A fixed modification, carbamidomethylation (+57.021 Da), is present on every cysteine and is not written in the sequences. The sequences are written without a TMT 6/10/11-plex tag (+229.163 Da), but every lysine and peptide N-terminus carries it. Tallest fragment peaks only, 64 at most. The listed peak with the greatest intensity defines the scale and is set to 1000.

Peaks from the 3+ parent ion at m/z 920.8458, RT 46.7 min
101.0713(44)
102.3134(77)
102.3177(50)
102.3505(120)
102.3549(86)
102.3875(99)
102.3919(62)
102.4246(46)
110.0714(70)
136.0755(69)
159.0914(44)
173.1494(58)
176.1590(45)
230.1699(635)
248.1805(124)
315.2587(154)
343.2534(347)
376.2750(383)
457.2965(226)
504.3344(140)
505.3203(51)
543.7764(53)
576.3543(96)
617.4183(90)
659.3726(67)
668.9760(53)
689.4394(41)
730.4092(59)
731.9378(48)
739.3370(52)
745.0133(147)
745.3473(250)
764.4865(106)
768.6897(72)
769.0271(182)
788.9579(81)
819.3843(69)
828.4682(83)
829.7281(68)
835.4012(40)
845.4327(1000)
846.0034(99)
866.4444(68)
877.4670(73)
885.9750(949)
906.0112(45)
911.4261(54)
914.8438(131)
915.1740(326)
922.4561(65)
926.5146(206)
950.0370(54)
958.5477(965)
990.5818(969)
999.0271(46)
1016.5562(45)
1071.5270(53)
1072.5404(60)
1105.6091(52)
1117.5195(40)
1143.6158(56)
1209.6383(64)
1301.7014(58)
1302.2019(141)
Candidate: INW[Oxidation]ADPEINKDPEFLQK (confidence 0.90)
PTMs: oxidation on W3
Molecular formula: C118[13C]12H201N26[15N]3O36
Matched intensity: 73%
Backbone bonds with an ion: 14 of 16
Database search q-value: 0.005
From protein: Phosphoenolpyruvate synthase (DQK91_06945, A0A6P1ZK04)
Residues: 107-123
Fragment matches:
m/z 101.07: Imm-Q
m/z 159.09: Imm-W
m/z 230.17: cleaved tag
m/z 315.26: a1
m/z 343.25: b1
m/z 376.28: y1
m/z 457.30: b2
m/z 504.33: y2
m/z 617.42: y3
m/z 659.37: b3
m/z 730.41: b4
m/z 731.94: y8^2
m/z 764.49: y4
m/z 788.96: y9^2
m/z 828.47: b10^2
m/z 845.43: b5
m/z 877.47: b11-NH3^2
m/z 885.98: b11^2
m/z 914.84: prec-H2O^3
m/z 915.17: prec-NH3^3
m/z 926.51: int(PEINKD)
m/z 950.04: y12-NH3^2
m/z 958.55: y12^2
m/z 990.58: y6
m/z 999.03: b13^2
m/z 1071.53: b7
m/z 1105.61: y7
m/z 1143.62: y15-H2O^2
m/z 1209.64: y16^2

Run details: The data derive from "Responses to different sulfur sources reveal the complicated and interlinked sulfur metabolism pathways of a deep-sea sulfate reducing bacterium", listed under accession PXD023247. Sample from Oceanidesulfovibrio marinus. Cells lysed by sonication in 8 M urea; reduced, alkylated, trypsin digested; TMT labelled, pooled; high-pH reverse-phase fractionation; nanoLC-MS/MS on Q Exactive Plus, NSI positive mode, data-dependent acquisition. Recorded for this sample: run type: fraction series; strain: CS1; material: cells. Digestion was done with trypsin. For these measurements the instrument was Q Exactive Plus and fragmentation was done by HCD.